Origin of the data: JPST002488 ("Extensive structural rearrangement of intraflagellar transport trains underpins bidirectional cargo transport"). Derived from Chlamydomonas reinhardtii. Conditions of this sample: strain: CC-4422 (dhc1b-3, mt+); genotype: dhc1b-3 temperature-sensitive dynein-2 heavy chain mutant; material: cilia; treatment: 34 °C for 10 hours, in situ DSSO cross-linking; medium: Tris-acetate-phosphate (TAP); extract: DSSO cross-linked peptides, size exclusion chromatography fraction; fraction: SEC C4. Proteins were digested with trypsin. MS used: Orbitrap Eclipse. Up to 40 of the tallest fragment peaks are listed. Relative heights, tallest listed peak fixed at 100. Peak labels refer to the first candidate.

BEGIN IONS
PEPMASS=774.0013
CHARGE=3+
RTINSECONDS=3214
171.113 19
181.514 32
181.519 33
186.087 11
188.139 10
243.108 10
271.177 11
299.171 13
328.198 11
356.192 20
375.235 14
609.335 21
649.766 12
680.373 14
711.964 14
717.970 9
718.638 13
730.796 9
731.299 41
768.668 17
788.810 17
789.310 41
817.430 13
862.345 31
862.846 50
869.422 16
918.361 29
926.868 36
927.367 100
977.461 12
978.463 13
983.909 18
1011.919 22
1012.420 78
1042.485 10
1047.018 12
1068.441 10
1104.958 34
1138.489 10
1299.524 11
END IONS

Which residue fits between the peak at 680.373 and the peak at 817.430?
The two peaks differ by 137.057; this matches histidine (H), residue mass 137.059.

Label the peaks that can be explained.
171.113 b2; 271.177 a3; 299.171 b3; 328.198 a4; 356.192 b4; 375.235 y3; 609.335 y5; 680.373 y6; 730.796 y11^2+; 817.430 y7; 977.461 y8; 978.463 y8 isotope

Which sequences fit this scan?
IGQGIEFDYC[Carbamidomethyl]C[Carbamidomethyl]C[Carbamidomethyl]HASFSLR
How sure: near certain

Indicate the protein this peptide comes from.
Carbamoyl phosphate synthase arginine-specific large chain, chloroplastic (CHLRE_08g358580v5, A0A2K3DGA4), residues 650 to 668.

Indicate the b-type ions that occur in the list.
b2, b3 and b4.

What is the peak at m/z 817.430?
m/z 817.430 is assigned as y7, that is, the last 7 residues (HASFSLR), charge 1+.